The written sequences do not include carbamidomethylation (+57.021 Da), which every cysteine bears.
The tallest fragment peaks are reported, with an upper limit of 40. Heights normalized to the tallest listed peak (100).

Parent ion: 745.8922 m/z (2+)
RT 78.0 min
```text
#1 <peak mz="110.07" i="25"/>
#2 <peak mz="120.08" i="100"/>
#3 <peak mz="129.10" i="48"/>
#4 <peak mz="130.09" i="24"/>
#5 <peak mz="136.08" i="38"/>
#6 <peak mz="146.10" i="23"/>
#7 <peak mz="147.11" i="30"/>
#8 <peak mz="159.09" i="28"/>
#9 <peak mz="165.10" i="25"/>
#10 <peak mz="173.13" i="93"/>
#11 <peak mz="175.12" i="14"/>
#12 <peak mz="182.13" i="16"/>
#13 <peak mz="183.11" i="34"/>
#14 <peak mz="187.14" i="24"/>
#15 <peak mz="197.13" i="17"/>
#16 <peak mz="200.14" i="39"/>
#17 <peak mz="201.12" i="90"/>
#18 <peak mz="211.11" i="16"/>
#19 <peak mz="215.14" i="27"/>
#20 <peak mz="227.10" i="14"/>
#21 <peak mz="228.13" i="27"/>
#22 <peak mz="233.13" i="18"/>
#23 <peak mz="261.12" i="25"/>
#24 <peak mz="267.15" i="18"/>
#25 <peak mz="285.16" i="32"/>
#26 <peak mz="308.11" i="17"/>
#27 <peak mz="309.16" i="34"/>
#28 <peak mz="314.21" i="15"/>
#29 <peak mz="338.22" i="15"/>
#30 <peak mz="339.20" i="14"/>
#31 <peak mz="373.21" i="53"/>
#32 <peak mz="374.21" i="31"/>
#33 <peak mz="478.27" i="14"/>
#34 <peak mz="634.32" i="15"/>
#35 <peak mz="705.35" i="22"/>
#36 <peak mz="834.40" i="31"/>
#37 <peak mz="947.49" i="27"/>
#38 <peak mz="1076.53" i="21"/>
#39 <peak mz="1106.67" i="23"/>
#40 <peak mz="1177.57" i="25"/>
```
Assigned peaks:
* 120.08 = Imm-F
* 129.10 = y(1)-H2O+
* 130.09 = y(1)-NH3+
* 147.11 = y(1)+
* 173.13 = a(2)+
* 183.11 = b(2)-H2O+
* 187.14 = internal LT-CO
* 197.13 = internal LT-H2O
* 201.12 = b(2)+
* 215.14 = internal LT
* 227.10 = internal PE
* 314.21 = b(3)+
* 373.21 = y(3)+
* 634.32 = y(5)+
* 705.35 = y(6)+
* 834.40 = y(7)+
* 947.49 = y(8)+
* 1076.53 = y(9)+
* 1177.57 = y(10)+
Proposed peptide: SLLTELEAFNPEK (high)
Mods: none
Molecular formula: C67H107N15O23
Calculated mass: 1489.7664 Da
Mass error: +2.3 ppm
Explained intensity: 59%
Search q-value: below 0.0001
Neutral mass: 1489.770 Da

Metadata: The sample was digested using trypsin. Fragmented using HCD.